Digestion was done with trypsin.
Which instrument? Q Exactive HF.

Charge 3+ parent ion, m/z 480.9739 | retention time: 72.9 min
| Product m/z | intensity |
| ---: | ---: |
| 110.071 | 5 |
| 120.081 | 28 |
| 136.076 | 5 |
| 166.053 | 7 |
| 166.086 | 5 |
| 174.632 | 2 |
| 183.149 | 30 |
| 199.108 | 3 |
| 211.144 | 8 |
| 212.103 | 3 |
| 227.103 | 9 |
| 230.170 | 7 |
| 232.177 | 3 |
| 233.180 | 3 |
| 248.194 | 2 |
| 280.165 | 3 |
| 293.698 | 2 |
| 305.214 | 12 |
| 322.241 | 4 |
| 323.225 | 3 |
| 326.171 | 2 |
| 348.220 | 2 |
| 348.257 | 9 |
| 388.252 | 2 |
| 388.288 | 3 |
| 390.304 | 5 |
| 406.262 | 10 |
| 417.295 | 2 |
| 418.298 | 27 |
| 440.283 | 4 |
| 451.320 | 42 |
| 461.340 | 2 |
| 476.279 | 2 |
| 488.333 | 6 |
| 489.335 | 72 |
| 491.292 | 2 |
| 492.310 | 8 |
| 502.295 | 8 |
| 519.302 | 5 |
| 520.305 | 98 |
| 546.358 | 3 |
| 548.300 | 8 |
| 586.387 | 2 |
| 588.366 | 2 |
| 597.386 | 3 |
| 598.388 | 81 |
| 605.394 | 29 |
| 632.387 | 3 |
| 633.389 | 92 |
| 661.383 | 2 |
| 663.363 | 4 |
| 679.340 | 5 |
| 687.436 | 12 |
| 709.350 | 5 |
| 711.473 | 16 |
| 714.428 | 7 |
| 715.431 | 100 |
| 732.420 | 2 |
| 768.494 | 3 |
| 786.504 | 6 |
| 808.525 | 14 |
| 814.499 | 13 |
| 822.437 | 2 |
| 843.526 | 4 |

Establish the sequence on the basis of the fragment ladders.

The 3+ precursor at m/z 480.9739 corresponds to a neutral mass of 1439.900 Da.

y series, read from the C-terminus, starting from water plus a proton (19.018):
y1 451.320: +432.302 = K(+304.21)
y2 598.388: +147.068 = F
y3 711.473: +113.085 = L/I
y4 808.525: +97.052 = P
Mass difference, last y ion to MH+: 632.38 = an open gap

b series from the N-terminal end, starting value H+ (1.007):
b1 406.262: +405.255 = T with the terminal +304.21
b2 520.305: +114.043 = N
b3 633.389: +113.084 = L/I
b5 843.526: +210.137 = a gap, perhaps L/I + P
Difference between MH+ less water and the last b ion: 579.37 = a gap, perhaps F + K(+304.21)

Peptide match (+304.21)-TNLPIFK(+304.21); calc. mass 1439.900 Da. The steps do not tell L from I, so the letters chosen there are not shown by the ladders.

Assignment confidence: high
Assignments: 120.081 F immonium | 183.149 internal LP-CO | 211.144 internal LP | 305.214 whole tag | 406.262 b(1)+ | 451.320 y(1)+ | 492.310 a(2)+ | 502.295 b(2)-H2O+ | 520.305 b(2)+ | 598.388 y(2)+ | 605.394 a(3)+ | 633.389 b(3)+ | 711.473 y(3)+ | 808.525 y(4)+ | 843.526 b(5)+